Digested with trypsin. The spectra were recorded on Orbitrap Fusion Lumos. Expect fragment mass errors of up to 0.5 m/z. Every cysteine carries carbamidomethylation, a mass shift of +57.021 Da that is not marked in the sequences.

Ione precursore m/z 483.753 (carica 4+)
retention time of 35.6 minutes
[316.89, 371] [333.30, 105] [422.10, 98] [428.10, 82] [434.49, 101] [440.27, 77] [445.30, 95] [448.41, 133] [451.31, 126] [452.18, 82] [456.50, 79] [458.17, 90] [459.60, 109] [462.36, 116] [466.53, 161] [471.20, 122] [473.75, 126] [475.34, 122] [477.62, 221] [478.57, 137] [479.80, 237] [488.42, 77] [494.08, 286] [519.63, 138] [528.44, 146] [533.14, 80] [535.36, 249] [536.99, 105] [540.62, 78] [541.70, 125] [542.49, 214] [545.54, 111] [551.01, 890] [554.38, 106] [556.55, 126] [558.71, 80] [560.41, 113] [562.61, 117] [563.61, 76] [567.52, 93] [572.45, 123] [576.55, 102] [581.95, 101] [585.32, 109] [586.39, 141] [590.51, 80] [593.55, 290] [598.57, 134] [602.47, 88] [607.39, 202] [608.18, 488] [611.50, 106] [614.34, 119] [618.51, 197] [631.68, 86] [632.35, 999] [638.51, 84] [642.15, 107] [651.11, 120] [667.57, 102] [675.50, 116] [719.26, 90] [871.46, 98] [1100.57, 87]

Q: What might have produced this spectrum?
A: TKSNRLQASNLSPSDSAR
Conf.: secure, 99%

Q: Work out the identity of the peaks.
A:
mz,ion
333.30,y3+
448.41,y4+
535.36,y5+
632.35,y6+
316.89,y6++
719.26,y7+
473.75,y9++
494.08,b9++
1100.57,b10+
551.01,b10++
607.39,b11++
651.11,b12++
614.34,y6-H2O+

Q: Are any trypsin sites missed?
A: 2 missed: after K2 and R5.